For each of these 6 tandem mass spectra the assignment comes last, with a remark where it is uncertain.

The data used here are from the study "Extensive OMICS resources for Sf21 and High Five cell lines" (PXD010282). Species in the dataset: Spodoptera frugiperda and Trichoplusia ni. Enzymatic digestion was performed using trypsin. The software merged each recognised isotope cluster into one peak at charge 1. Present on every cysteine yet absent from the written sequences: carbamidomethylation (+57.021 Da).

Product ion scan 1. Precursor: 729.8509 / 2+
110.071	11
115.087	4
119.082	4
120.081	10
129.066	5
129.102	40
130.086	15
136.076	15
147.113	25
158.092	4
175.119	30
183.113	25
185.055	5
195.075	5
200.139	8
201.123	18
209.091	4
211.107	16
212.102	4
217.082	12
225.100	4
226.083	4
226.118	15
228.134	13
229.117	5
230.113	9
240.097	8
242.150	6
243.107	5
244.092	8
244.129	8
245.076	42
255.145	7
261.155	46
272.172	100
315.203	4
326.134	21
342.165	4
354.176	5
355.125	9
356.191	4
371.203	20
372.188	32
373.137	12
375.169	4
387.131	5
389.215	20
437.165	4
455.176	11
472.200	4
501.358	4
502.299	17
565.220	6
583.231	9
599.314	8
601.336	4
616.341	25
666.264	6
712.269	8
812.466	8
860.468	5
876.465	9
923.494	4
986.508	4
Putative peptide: EVD(-18.01)EQM(+15.99)LNIQNK (likely) or EVDE(-18.01)QM(+15.99)LNIQNK (unlikely)
The peaks do not settle the modification site.
Precursor neutral mass: 1457.687 Da
What each peak is for the leading candidate:
110.071	11 [unassigned]
115.087	4 [unassigned]
119.082	4 [unassigned]
120.081	10 [unassigned]
129.066	5 [unassigned]
129.102	40 [y1-H2O]
130.086	15 [y1-NH3]
136.076	15 [unassigned]
147.113	25 [y1]
158.092	4 [unassigned]
175.119	30 [unassigned]
183.113	25 [unassigned]
185.055	5 [unassigned]
195.075	5 [unassigned]
200.139	8 [unassigned]
201.123	18 [a2]
209.091	4 [unassigned]
211.107	16 [b2-H2O]
212.102	4 [unassigned]
217.082	12 [unassigned]
225.100	4 [unassigned]
226.083	4 [unassigned]
226.118	15 [unassigned]
228.134	13 [unassigned]
229.117	5 [b2]
230.113	9 [unassigned]
240.097	8 [unassigned]
242.150	6 [unassigned]
243.107	5 [unassigned]
244.092	8 [unassigned]
244.129	8 [y2-NH3]
245.076	42 [unassigned]
255.145	7 [unassigned]
261.155	46 [y2]
272.172	100 [unassigned]
315.203	4 [unassigned]
326.134	21 [b3]
342.165	4 [unassigned]
354.176	5 [unassigned]
355.125	9 [int(D(-18.01)EQ)]
356.191	4 [int(NIQ)]
371.203	20 [y3-H2O]
372.188	32 [y3-NH3]
373.137	12 [unassigned]
375.169	4 [int(M(+15.99)LN)]
387.131	5 [unassigned]
389.215	20 [y3]
437.165	4 [b4-H2O]
455.176	11 [b4]
472.200	4 [unassigned]
501.358	4 [unassigned]
502.299	17 [y4]
565.220	6 [b5-H2O]
583.231	9 [b5]
599.314	8 [y5-NH3]
601.336	4 [unassigned]
616.341	25 [y5]
666.264	6 [unassigned]
712.269	8 [b6-H2O]
812.466	8 [y7-CH4SO]
860.468	5 [unassigned]
876.465	9 [y7]
923.494	4 [unassigned]
986.508	4 [unassigned]

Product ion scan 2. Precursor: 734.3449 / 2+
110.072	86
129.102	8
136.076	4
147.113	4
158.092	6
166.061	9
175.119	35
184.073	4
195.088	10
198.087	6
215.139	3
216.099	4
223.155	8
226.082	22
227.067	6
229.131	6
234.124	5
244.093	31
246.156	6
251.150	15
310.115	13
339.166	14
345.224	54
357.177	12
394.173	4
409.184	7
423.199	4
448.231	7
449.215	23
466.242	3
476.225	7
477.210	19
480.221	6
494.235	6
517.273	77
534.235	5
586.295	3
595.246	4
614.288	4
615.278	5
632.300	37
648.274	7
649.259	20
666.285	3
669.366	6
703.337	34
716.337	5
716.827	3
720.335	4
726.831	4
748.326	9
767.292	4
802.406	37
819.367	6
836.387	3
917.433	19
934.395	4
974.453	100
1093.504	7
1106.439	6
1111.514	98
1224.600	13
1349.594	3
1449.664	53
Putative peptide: QDIHGDVAN(+0.98)GDVAR (confident)
Intensity explained: 83%; Precursor neutral mass: 1466.675 Da; Order taken from the database: Q1-D2, G10-D11
What each peak is:
110.072	86 [Imm-H]
129.102	8 [unassigned]
136.076	4 [unassigned]
147.113	4 [unassigned]
158.092	6 [y1-NH3]
166.061	9 [unassigned]
175.119	35 [y1]
184.073	4 [unassigned]
195.088	10 [int(HG)]
198.087	6 [unassigned]
215.139	3 [unassigned]
216.099	4 [a2]
223.155	8 [int(IH-CO)]
226.082	22 [b2-H2O]
227.067	6 [b2-NH3]
229.131	6 [y2-NH3]
234.124	5 [unassigned]
244.093	31 [b2]
246.156	6 [y2]
251.150	15 [int(IH)]
310.115	13 [int(HGD)]
339.166	14 [b3-H2O]
345.224	54 [y3]
357.177	12 [b3]
394.173	4 [unassigned]
409.184	7 [int(HGDV)]
423.199	4 [int(DIHG)]
448.231	7 [unassigned]
449.215	23 [unassigned]
466.242	3 [a4]
476.225	7 [b4-H2O]
477.210	19 [b4-NH3]
480.221	6 [unassigned]
494.235	6 [b4]
517.273	77 [y5]
534.235	5 [b5-NH3]
586.295	3 [unassigned]
595.246	4 [unassigned]
614.288	4 [y6-H2O]
615.278	5 [y6-NH3]
632.300	37 [y6]
648.274	7 [b6-H2O]
649.259	20 [b6-NH3]
666.285	3 [b6]
669.366	6 [unassigned]
703.337	34 [y7]
716.337	5 [unassigned]
716.827	3 [unassigned]
720.335	4 [unassigned]
726.831	4 [unassigned]
748.326	9 [b7-NH3]
767.292	4 [unassigned]
802.406	37 [y8]
819.367	6 [b8-NH3]
836.387	3 [b8]
917.433	19 [y9]
934.395	4 [b9-NH3]
974.453	100 [y10]
1093.504	7 [y11-H2O]
1106.439	6 [b11-NH3]
1111.514	98 [y11]
1224.600	13 [y12]
1349.594	3 [unassigned]
1449.664	53 [unassigned]

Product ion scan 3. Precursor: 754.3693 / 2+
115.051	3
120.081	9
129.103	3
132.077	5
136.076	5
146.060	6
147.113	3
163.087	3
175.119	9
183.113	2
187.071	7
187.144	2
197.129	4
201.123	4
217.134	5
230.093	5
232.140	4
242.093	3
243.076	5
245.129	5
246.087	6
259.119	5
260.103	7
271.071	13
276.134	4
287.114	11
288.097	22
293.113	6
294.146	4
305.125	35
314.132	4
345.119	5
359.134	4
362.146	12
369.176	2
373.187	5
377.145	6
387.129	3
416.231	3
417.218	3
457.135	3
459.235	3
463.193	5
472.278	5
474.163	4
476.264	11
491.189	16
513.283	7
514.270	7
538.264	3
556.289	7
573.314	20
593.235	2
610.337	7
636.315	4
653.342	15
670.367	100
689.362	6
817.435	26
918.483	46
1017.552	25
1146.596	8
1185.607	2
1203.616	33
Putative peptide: NW(+3.99)GEVTFPPPFGR (probable)
Intensity explained: 74%; Precursor neutral mass: 1506.724 Da; Order taken from the database: N1-W2, P10-F11
What each peak is:
115.051	3 [unassigned]
120.081	9 [Imm-F]
129.103	3 [unassigned]
132.077	5 [unassigned]
136.076	5 [unassigned]
146.060	6 [unassigned]
147.113	3 [unassigned]
163.087	3 [unassigned]
175.119	9 [y1]
183.113	2 [int(VT-H2O)]
187.071	7 [int(GE)]
187.144	2 [unassigned]
197.129	4 [unassigned]
201.123	4 [int(VT)]
217.134	5 [int(FP-CO)]
230.093	5 [unassigned]
232.140	4 [y2]
242.093	3 [unassigned]
243.076	5 [unassigned]
245.129	5 [int(FP)]
246.087	6 [unassigned]
259.119	5 [unassigned]
260.103	7 [unassigned]
271.071	13 [unassigned]
276.134	4 [unassigned]
287.114	11 [b2-H2O]
288.097	22 [b2-NH3]
293.113	6 [unassigned]
294.146	4 [unassigned]
305.125	35 [b2]
314.132	4 [unassigned]
345.119	5 [b3-NH3]
359.134	4 [int(W(+3.99)GE-H2O)]
362.146	12 [b3]
369.176	2 [unassigned]
373.187	5 [unassigned]
377.145	6 [int(W(+3.99)GE)]
387.129	3 [unassigned]
416.231	3 [unassigned]
417.218	3 [unassigned]
457.135	3 [unassigned]
459.235	3 [y4-NH3]
463.193	5 [a4]
472.278	5 [unassigned]
474.163	4 [b4-NH3]
476.264	11 [y4]
491.189	16 [b4]
513.283	7 [unassigned]
514.270	7 [unassigned]
538.264	3 [unassigned]
556.289	7 [y5-NH3]
573.314	20 [y5]
593.235	2 [unassigned]
610.337	7 [unassigned]
636.315	4 [unassigned]
653.342	15 [y6-NH3]
670.367	100 [y6]
689.362	6 [unassigned]
817.435	26 [y7]
918.483	46 [y8]
1017.552	25 [y9]
1146.596	8 [y10]
1185.607	2 [y11-H2O]
1203.616	33 [y11]

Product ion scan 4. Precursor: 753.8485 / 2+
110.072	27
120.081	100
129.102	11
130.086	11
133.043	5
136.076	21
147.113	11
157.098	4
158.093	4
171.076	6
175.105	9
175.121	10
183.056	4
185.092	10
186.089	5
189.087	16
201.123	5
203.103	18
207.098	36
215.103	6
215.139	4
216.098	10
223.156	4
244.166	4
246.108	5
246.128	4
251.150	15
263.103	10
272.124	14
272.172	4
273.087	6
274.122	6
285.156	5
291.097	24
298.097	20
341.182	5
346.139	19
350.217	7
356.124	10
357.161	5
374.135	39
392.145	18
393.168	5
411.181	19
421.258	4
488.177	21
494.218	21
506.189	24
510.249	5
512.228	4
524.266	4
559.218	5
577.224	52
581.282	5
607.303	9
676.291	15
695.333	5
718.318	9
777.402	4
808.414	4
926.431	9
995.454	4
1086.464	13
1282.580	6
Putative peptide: (+27.99)-DFTNAVIHCLTTS (probable)
Intensity explained: 73%; From protein: Isocitrate dehydrogenase [NAD] subunit, mitochondrial (LOC118270799, A0A2H1W5S1); Species: Spodoptera frugiperda; Precursor neutral mass: 1505.682 Da; Order taken from the database: D1-F2, L10-T11, T12-S13
What each peak is:
110.072	27 [Imm-H]
120.081	100 [Imm-F]
129.102	11 [unassigned]
130.086	11 [unassigned]
133.043	5 [Imm-C(cam)]
136.076	21 [unassigned]
147.113	11 [unassigned]
157.098	4 [unassigned]
158.093	4 [int(NA-CO)]
171.076	6 [unassigned]
175.105	9 [unassigned]
175.121	10 [unassigned]
183.056	4 [unassigned]
185.092	10 [int(TT-H2O)]
186.089	5 [int(NA)]
189.087	16 [y2-H2O]
201.123	5 [unassigned]
203.103	18 [int(TT)]
207.098	36 [y2]
215.103	6 [unassigned]
215.139	4 [int(LT)]
216.098	10 [int(TN)]
223.156	4 [int(IH-CO)]
244.166	4 [unassigned]
246.108	5 [unassigned]
246.128	4 [int(CL-CO)]
251.150	15 [int(IH)]
263.103	10 [a2]
272.124	14 [unassigned]
272.172	4 [unassigned]
273.087	6 [b2-H2O]
274.122	6 [int(CL)]
285.156	5 [int(NAV)]
291.097	24 [b2]
298.097	20 [int(HC)]
341.182	5 [unassigned]
346.139	19 [unassigned]
350.217	7 [int(VIH)]
356.124	10 [unassigned]
357.161	5 [unassigned]
374.135	39 [b3-H2O]
392.145	18 [b3]
393.168	5 [unassigned]
411.181	19 [int(IHC)]
421.258	4 [int(AVIH)]
488.177	21 [b4-H2O]
494.218	21 [unassigned]
506.189	24 [b4]
510.249	5 [int(VIHC)]
512.228	4 [int(HCLT)]
524.266	4 [int(IHCL)]
559.218	5 [b5-H2O]
577.224	52 [b5]
581.282	5 [unassigned]
607.303	9 [unassigned]
676.291	15 [b6]
695.333	5 [unassigned]
718.318	9 [y6]
777.402	4 [unassigned]
808.414	4 [unassigned]
926.431	9 [b8]
995.454	4 [unassigned]
1086.464	13 [b9]
1282.580	6 [b11-H2O]

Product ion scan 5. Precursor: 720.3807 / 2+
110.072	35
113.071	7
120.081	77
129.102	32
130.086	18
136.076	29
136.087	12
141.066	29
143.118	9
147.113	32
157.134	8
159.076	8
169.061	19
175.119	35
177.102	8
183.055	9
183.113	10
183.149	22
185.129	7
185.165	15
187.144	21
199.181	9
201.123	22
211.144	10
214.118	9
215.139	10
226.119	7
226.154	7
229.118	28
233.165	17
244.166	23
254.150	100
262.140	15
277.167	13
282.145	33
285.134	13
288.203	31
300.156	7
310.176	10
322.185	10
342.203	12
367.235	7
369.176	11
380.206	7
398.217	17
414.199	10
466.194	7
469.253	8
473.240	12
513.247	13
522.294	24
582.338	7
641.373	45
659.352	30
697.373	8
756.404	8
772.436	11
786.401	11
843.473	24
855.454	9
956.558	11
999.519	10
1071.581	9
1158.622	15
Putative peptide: D(-18.01)ALSDLAIHFLDK (probable)
Intensity explained: 59%; Precursor neutral mass: 1438.747 Da; Order taken from the database: D1-A2, F10-L11
What each peak is:
110.072	35 [Imm-H]
113.071	7 [unassigned]
120.081	77 [Imm-F]
129.102	32 [y1-H2O]
130.086	18 [y1-NH3]
136.076	29 [unassigned]
136.087	12 [unassigned]
141.066	29 [a2]
143.118	9 [unassigned]
147.113	32 [y1]
157.134	8 [int(AL-CO)]
159.076	8 [unassigned]
169.061	19 [b2]
175.119	35 [unassigned]
177.102	8 [unassigned]
183.055	9 [unassigned]
183.113	10 [int(LS-H2O)]
183.149	22 [unassigned]
185.129	7 [int(AL)]
185.165	15 [unassigned]
187.144	21 [unassigned]
199.181	9 [unassigned]
201.123	22 [int(LS)]
211.144	10 [unassigned]
214.118	9 [unassigned]
215.139	10 [unassigned]
226.119	7 [unassigned]
226.154	7 [unassigned]
229.118	28 [int(DL)]
233.165	17 [unassigned]
244.166	23 [unassigned]
254.150	100 [a3]
262.140	15 [y2]
277.167	13 [unassigned]
282.145	33 [b3]
285.134	13 [int(HF)]
288.203	31 [unassigned]
300.156	7 [int(DLA)]
310.176	10 [unassigned]
322.185	10 [int(AIH)]
342.203	12 [unassigned]
367.235	7 [unassigned]
369.176	11 [b4]
380.206	7 [unassigned]
398.217	17 [int(IHF)]
414.199	10 [unassigned]
466.194	7 [b5-H2O]
469.253	8 [int(AIHF)]
473.240	12 [unassigned]
513.247	13 [int(HFLD)]
522.294	24 [y4]
582.338	7 [unassigned]
641.373	45 [unassigned]
659.352	30 [y5]
697.373	8 [unassigned]
756.404	8 [unassigned]
772.436	11 [y6]
786.401	11 [unassigned]
843.473	24 [y7]
855.454	9 [unassigned]
956.558	11 [y8]
999.519	10 [unassigned]
1071.581	9 [y9]
1158.622	15 [y10]

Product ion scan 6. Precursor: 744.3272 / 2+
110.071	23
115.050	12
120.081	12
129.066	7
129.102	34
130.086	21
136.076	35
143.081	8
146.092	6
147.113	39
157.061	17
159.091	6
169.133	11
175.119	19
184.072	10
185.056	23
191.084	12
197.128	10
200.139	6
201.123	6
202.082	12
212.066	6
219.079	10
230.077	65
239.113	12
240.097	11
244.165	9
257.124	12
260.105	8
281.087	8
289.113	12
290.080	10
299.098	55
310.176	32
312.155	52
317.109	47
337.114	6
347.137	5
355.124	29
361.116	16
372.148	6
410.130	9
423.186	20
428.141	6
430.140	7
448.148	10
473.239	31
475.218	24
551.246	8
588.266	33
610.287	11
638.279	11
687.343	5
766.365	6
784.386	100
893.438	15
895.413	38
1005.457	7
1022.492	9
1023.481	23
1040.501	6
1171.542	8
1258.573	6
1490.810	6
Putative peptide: NN(+0.98)SMQQPVDYYK (possible) or N(+0.98)NSMQQPVDYYK (possible)
The peaks do not settle the modification site.
Precursor neutral mass: 1486.640 Da
What each peak is for the leading candidate:
110.071	23 [unassigned]
115.050	12 [unassigned]
120.081	12 [unassigned]
129.066	7 [unassigned]
129.102	34 [y1-H2O]
130.086	21 [y1-NH3]
136.076	35 [Imm-Y]
143.081	8 [unassigned]
146.092	6 [unassigned]
147.113	39 [y1]
157.061	17 [unassigned]
159.091	6 [unassigned]
169.133	11 [int(PV-CO)]
175.119	19 [unassigned]
184.072	10 [unassigned]
185.056	23 [unassigned]
191.084	12 [int(SM-CO)]
197.128	10 [int(PV)]
200.139	6 [unassigned]
201.123	6 [unassigned]
202.082	12 [a2]
212.066	6 [b2-H2O]
219.079	10 [int(SM)]
230.077	65 [b2]
239.113	12 [unassigned]
240.097	11 [unassigned]
244.165	9 [unassigned]
257.124	12 [int(QQ)]
260.105	8 [int(MQ)]
281.087	8 [unassigned]
289.113	12 [a3]
290.080	10 [unassigned]
299.098	55 [b3-H2O]
310.176	32 [y2]
312.155	52 [int(PVD)]
317.109	47 [b3]
337.114	6 [unassigned]
347.137	5 [int(SMQ)]
355.124	29 [unassigned]
361.116	16 [unassigned]
372.148	6 [unassigned]
410.130	9 [unassigned]
423.186	20 [unassigned]
428.141	6 [unassigned]
430.140	7 [b4-H2O]
448.148	10 [b4]
473.239	31 [y3]
475.218	24 [int(PVDY)]
551.246	8 [unassigned]
588.266	33 [y4]
610.287	11 [unassigned]
638.279	11 [int(PVDYY)]
687.343	5 [unassigned]
766.365	6 [unassigned]
784.386	100 [y6]
893.438	15 [unassigned]
895.413	38 [y7-NH3]
1005.457	7 [unassigned]
1022.492	9 [y8-H2O]
1023.481	23 [y8-NH3]
1040.501	6 [y8]
1171.542	8 [y9]
1258.573	6 [y10]
1490.810	6 [unassigned]